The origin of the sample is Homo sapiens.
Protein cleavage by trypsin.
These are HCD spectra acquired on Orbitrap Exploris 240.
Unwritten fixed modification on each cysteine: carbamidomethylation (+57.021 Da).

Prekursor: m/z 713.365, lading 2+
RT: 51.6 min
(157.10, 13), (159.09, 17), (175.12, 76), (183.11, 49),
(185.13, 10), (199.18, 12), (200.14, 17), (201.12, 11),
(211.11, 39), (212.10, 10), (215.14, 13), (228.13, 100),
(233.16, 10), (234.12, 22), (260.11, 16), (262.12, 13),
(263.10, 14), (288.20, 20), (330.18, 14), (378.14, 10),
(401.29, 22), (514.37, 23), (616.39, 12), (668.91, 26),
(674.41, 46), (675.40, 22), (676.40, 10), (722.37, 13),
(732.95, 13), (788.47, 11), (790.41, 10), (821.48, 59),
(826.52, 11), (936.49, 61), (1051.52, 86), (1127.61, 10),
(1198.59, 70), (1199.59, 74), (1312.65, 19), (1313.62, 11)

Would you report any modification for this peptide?
Nope.

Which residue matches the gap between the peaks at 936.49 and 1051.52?
Gap of 115.03 observed, consistent with residue mass 115.03 for aspartate (D).

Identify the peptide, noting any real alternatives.
LNFDDFCIILR
Confidence in the match: 0.99

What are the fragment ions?
y1 at 175.12 | a2 at 200.14 | b2-NH3 at 211.11 | b2 at 228.13 | internal-NF-CO at 234.12 | internal-NF at 262.12 | internal-FD at 263.10 | y2 at 288.20 | y3 at 401.29 | y4 at 514.37 | y5 at 674.41 | y6 at 821.48 | y7 at 936.49 | y8 at 1051.52 | y9 at 1198.59 | y9 isotope at 1199.59 | y10 at 1312.65

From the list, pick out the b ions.
b2.

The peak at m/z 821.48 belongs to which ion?
Assignment for m/z 821.48: y6, i.e. the last 6 residues (FCIILR), charge 1+.

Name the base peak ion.
The ion b2 gives the peak at m/z 228.13; it corresponds to the first 2 residues (LN), charge 1+.